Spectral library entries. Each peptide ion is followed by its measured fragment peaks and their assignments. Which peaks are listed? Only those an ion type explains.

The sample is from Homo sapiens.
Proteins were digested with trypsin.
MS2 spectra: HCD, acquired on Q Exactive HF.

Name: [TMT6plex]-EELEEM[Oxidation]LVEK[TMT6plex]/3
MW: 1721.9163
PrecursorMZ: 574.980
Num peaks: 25
230.1702 45 whole tag
241.0817 8 int EE-18
259.0745 8 int EM[Oxidation]-18
259.0922 4 int EE
277.0851 13 int EM[Oxidation]
331.2167 4 a1
359.2119 12 b1
376.2753 57 y1
460.2599 10 a2
487.3072 15 y2-18
488.2550 51 b2
505.3178 100 y2
573.3445 10 a3
583.3291 3 b3-18
601.3390 44 b3
604.3862 37 y3
702.3870 12 a4
717.4700 12 y4
730.3813 60 b4
800.5056 2 y5-64
831.4294 13 a5
841.4141 6 b5-18
859.4239 71 b5
942.4609 17 b6-64
1006.4596 16 b6
ID confidence: 99%

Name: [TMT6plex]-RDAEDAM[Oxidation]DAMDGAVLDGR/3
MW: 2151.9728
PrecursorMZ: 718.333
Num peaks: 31
112.0872 8 immonium R-17
158.0923 12 y1-17
171.1126 7 int AV
175.1189 21 y1
215.1138 9 y2-17
228.1339 7 int GAV
230.1701 44 whole tag
232.1402 100 y2
244.0926 8 int DGA
251.1527 14 b2(2+)
330.1403 6 y3-17
347.1669 7 y3
351.1922 12 b4(2+)
408.7057 77 b5(2+)
443.2248 5 y4-17
444.2241 13 b6(2+)
460.2505 7 y4
484.2717 5 b2-17
555.3081 10 b3-17
559.3196 8 y5
575.2556 20 b8(2+)
610.7744 6 b9(2+)
630.3570 6 y6
687.3776 47 y7
799.3776 18 b5-17
802.4046 22 y8
816.4037 19 b5
887.4423 8 b6
933.4448 12 y9
1004.4825 10 y10
1085.5059 10 b8-64
ID confidence: 99%